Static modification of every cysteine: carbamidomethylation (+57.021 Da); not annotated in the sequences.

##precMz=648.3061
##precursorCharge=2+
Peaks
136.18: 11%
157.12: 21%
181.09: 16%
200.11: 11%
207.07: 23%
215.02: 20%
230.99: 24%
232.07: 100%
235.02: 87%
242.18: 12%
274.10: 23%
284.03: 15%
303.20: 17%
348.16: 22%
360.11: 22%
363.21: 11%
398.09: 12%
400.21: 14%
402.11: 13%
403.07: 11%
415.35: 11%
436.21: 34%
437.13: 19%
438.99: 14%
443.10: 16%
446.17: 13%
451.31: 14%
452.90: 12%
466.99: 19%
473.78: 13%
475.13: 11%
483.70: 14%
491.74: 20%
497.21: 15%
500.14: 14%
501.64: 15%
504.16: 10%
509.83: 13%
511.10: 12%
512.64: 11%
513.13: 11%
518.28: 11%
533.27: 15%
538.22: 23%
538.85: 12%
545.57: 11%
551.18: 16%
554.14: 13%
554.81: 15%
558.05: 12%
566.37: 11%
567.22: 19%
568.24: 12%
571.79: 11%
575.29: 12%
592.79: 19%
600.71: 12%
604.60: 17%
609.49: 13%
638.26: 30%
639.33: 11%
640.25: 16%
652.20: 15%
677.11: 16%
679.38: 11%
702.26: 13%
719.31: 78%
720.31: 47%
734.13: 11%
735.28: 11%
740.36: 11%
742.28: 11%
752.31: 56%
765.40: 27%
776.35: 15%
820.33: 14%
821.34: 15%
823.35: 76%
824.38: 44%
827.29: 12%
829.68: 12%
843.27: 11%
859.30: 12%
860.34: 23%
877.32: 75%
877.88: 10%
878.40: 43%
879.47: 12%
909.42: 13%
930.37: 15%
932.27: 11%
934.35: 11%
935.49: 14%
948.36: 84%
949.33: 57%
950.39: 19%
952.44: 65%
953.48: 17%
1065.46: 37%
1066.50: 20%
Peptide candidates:
1. YAIAGTPADCTR (99%)
Mods: only the fixed ones; Elemental formula: C54H86N16O19S; Error: +0.0 ppm; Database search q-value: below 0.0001; From protein: 5'-nucleotidase (Tery_2384, Q112H0); Taxon: Trichodesmium erythraeum; Neutral mass: 1294.598 Da; Stretches of unproven order: Y1-A2, P7-A8, C10-R12
Annotated peaks: 235.02 b2, 948.36 y9, 719.31 y6, 877.32 y8, 949.33 y9 isotope, 720.31 y6 isotope, 436.21 y3, 207.07 a2, 860.34 b9, 348.16 b3, 551.18 y4, 930.37 y9-H2O, 820.33 y7, 702.26 y6-NH3, 859.30 y8-H2O

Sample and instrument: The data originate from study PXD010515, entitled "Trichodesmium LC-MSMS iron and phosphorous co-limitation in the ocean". The origin of the sample is Trichodesmium erythraeum IMS101. Conditions of this sample: strain: IMS101. Enzymatic digestion was performed using trypsin. The data come from Orbitrap Fusion. Fragment tolerance: 0.5 m/z.